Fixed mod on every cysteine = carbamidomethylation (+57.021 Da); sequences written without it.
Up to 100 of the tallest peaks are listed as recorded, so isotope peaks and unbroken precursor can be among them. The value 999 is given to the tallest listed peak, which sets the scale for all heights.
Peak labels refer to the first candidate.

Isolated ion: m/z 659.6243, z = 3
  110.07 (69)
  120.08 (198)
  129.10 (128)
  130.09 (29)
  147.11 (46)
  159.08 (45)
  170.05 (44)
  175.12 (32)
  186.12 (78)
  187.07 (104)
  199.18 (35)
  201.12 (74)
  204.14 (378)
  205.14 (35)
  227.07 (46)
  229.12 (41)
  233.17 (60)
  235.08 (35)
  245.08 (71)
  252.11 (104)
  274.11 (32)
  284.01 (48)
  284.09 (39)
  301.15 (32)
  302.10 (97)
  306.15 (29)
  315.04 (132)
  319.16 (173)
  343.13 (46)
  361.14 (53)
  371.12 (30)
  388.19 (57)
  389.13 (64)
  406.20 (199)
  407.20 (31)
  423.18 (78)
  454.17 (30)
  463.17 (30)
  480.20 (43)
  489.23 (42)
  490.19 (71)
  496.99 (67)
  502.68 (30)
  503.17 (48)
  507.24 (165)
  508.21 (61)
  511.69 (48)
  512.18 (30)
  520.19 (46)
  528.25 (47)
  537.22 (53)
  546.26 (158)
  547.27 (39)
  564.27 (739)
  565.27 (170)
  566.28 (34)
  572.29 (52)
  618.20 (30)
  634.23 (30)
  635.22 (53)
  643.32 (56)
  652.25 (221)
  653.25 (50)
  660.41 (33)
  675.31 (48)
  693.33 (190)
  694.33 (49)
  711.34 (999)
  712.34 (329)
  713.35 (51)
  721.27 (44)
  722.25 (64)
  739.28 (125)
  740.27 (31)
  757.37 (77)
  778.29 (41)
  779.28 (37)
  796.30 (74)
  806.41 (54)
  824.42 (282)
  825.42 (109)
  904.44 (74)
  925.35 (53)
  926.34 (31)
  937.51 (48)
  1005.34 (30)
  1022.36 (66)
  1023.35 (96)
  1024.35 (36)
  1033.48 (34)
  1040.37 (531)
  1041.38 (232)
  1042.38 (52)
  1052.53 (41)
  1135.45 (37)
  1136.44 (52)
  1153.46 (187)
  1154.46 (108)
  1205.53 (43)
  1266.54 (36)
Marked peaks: 110.07 [imm H], 120.08 [imm F], 129.10 [y1-H2O], 130.09 [y1-NH3], 147.11 [y1], 159.08 [int. GT], 186.12 [y2-H2O], 187.07 [int. GE], 201.12 [int. DL-CO], 204.14 [y2], 205.14 [y2 iso1], 227.07 [int. ED-H2O], 229.12 [int. DL], 235.08 [b2-NH3], 245.08 [int. ED], 252.11 [b2], 274.11 [int. SGE], 284.09 [int. GED-H2O], 301.15 [y3-H2O], 302.10 [int. GED], 306.15 [int. FGT], 319.16 [y3], 361.14 [b8-H2O^2], 388.19 [y4-H2O], 389.13 [int. DSGE], 406.20 [y4], 407.20 [y4 iso1], 423.18 [b4], 454.17 [b10-H2O^2], 463.17 [b10^2], 480.20 [b5], 489.23 [y5-H2O], 507.24 [y5], 511.69 [b11-H2O^2], 512.18 [b11-NH3^2], 520.19 [b6-NH3], 537.22 [b6], 546.26 [y6-H2O], 564.27 [y6], 565.27 [y6 iso1], 566.28 [y6 iso2], 634.23 [b7-H2O], 635.22 [b7-NH3], 652.25 [b7], 653.25 [b7 iso1], 693.33 [y7-H2O], 694.33 [y7-H2O iso1], 711.34 [y7], 712.34 [y7 iso1], 713.35 [y7 iso2], 721.27 [b8-H2O], 722.25 [b8-NH3], 739.28 [b8], 778.29 [b9-H2O], 779.28 [b9-NH3], 796.30 [b9], 806.41 [y8-H2O], 824.42 [y8], 825.42 [y8 iso1], 925.35 [b10], 926.34 [b10 iso1], 937.51 [y9], 1022.36 [b11-H2O], 1023.35 [b11-NH3], 1024.35 [b11-NH3 iso1], 1040.37 [b11], 1041.38 [b11 iso1], 1042.38 [b11 iso2], 1052.53 [y10], 1135.45 [b12-H2O], 1136.44 [b12-NH3], 1153.46 [b12], 1154.46 [b12 iso1], 1266.54 [b13]
Top hit: HNGNGGDSGEDLLFGTSDGK
Assignment confidence: high
Formula: C80H121N25O34
Theoretical neutral mass: 1975.8508 Da
Species: Homo sapiens
Neutral mass: 1975.851 Da
Stretches of unproven order: H1-N2, G3-N4

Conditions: Source organism: Homo sapiens. Fragmentation | HCD.